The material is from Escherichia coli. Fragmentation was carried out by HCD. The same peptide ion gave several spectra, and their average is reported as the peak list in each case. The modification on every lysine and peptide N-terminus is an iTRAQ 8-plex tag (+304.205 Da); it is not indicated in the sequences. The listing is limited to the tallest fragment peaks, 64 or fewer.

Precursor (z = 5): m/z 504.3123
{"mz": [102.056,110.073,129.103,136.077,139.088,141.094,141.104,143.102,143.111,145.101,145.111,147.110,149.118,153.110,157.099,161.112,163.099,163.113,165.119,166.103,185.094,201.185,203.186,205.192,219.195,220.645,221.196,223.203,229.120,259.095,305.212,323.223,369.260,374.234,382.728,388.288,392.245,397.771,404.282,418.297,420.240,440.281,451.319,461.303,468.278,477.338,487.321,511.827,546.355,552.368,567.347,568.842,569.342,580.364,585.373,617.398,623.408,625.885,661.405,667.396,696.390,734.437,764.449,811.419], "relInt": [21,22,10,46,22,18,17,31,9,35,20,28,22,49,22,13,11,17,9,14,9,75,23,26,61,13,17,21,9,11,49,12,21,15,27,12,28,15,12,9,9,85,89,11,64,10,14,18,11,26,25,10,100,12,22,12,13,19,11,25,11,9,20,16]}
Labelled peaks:
m/z 451.319: y1
m/z 580.364: y2
m/z 667.396: y3
m/z 764.449: y4
m/z 382.728: y4^2
m/z 369.260: b1^2
m/z 397.771: b2^2
m/z 511.827: b4^2
m/z 569.342: b5^2
m/z 625.885: b6^2
m/z 661.405: b7^2
m/z 585.373: b8^3
m/z 617.398: int KPS
m/z 102.056: immonium E
m/z 305.212: tag ion
Likeliest peptide: KGLDDLAKPSEK
Estimated confidence: 0.99
Mods: only the fixed ones; Calculated mass: 2516.5249 Da; Share of listed intensity explained: 30%; Backbone bonds with an ion: 10 of 11; Protein match: Pyruvate dehydrogenase [ubiquinone] (poxB, P07003); Residues: 344-355; Protein's organism: Escherichia coli